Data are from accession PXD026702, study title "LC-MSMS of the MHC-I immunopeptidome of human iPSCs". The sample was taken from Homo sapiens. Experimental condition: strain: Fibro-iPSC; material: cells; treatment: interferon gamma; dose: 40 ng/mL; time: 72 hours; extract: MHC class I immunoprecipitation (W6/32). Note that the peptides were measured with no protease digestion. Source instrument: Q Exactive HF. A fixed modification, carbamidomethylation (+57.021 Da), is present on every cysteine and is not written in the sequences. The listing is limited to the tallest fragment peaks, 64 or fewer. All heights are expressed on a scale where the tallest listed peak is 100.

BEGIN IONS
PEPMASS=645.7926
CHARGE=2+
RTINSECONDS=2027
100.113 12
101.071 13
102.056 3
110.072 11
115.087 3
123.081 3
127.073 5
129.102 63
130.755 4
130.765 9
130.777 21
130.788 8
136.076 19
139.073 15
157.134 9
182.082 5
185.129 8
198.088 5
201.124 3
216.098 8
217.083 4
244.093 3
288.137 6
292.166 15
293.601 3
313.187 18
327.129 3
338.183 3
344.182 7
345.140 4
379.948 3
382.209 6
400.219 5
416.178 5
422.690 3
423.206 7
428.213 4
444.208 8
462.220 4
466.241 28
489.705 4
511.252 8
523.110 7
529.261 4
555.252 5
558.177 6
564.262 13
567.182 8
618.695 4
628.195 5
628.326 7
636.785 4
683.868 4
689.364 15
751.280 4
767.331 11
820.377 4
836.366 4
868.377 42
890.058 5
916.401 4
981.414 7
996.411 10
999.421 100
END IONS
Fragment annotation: {"immonium Q": 101.071, "immonium Y": 136.076, "y1": 182.082, "b2": 292.166, "y2": 338.183, "b3": 423.206, "y3": 466.241, "b9^2": 555.252, "y9^2": 564.262, "precursor-H2O^2": 636.785, "y6": 767.331, "y7": 868.377, "y8-H2O": 981.414, "y8": 999.421}
Top hit: YKMTADDQRY
Conf.: 99%
Mods: none; Calculated monoisotopic mass: 1289.5710 Da; Precursor mass error: -0.3 ppm; Intensity explained: 42%; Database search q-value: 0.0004; From protein: PMS1 protein homolog 1 (PMS1, P54277); Position in protein: 793-802; Protein's organism: Homo sapiens; Residues the ladder does not order: A5-D7